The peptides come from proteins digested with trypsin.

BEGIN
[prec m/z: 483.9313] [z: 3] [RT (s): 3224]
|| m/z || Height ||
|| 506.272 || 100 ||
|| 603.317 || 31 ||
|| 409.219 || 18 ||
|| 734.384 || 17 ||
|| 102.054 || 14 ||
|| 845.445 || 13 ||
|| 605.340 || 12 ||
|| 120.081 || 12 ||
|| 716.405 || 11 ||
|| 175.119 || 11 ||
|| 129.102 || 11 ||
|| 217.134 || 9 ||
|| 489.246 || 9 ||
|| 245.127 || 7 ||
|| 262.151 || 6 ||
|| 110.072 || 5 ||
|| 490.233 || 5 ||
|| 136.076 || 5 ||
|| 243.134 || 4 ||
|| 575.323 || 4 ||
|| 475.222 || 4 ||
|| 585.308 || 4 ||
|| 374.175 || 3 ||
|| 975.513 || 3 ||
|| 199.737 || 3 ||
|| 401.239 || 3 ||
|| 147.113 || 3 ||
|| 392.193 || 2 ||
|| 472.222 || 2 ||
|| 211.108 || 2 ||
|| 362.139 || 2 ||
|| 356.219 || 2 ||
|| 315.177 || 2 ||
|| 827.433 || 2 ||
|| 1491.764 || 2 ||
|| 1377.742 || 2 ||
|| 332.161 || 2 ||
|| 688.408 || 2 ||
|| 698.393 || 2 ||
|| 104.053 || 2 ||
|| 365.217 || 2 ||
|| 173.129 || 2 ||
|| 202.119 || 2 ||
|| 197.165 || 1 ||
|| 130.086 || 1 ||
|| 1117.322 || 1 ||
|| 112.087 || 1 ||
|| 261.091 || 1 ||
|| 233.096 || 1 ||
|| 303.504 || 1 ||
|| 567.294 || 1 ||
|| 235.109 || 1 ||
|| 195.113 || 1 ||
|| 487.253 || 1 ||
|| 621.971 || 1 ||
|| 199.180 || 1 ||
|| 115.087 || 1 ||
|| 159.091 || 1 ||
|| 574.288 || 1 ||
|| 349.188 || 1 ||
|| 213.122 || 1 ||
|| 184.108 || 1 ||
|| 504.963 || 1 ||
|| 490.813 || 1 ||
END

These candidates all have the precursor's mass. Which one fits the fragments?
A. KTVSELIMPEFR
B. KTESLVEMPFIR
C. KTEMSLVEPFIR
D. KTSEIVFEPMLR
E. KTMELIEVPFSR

E fits best. Matched ions (b and y): 1 for A, 1 for B, 2 for C, 2 for D and 10 for E.

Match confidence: confident, 99%
Ion assignments: {"y4": 506.272, "b5": 603.317, "y3": 409.219, "y6": 734.384, "Imm-E": 102.054, "b7": 845.445, "y5": 605.340, "Imm-F": 120.081, "b6": 716.405, "y1": 175.119, "y4-NH3": 489.246, "y2-NH3": 245.127, "y2": 262.151, "b4": 490.233, "internal EL": 243.134, "a5": 575.323, "internal TMEL": 475.222, "b5-H2O": 585.308, "internal MEL": 374.175, "y3-NH3": 392.193, "b4-H2O": 472.222, "internal TME": 362.139, "internal ELI": 356.219, "b7-H2O": 827.433, "internal PFS": 332.161, "a6": 688.408, "b6-H2O": 698.393, "Imm-M": 104.053, "Imm-R-NH3": 112.087, "internal ME": 261.091, "internal TM": 233.096, "internal FS": 235.109, "b2-NH3": 213.122}